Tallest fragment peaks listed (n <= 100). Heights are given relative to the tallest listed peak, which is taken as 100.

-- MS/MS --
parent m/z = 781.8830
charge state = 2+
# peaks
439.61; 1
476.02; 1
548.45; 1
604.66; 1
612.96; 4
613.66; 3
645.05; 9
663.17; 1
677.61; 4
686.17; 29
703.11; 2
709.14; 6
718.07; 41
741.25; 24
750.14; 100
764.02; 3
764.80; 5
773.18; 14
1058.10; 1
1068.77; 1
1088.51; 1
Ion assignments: [(1088.51, "b8"), (645.05, "b10++ +AE"), (709.14, "b11++ +Q"), (773.18, "precursor-H2O++")]
Best match: REQLM(ox)REEAEQK
Certainty: 0.90
Next best: none
PTMs: oxidation on M5
Elemental formula: C62H107N21O24S
Monoisotopic mass: 1561.7519 Da
Mass error: -0.3 ppm
Cleavages seen: 3 of 11
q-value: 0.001
Protein: Caprin-1 (CAPRIN1, Q14444)
Residues: 133-144
Neutral mass: 1561.751 Da

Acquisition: Sample species: Homo sapiens. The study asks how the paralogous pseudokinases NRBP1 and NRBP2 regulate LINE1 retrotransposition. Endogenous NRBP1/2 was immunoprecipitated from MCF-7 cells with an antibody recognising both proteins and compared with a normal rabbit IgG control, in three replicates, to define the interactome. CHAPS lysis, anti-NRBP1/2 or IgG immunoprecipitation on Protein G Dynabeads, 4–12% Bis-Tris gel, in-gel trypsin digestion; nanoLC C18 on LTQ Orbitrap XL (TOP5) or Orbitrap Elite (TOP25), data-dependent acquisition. Experimental condition: strain: MCF-7; material: cells; extract: immunoprecipitate, in-gel trypsin digest. Enzyme: trypsin. Fragments were measured at unit resolution, so match them within 0.5 m/z.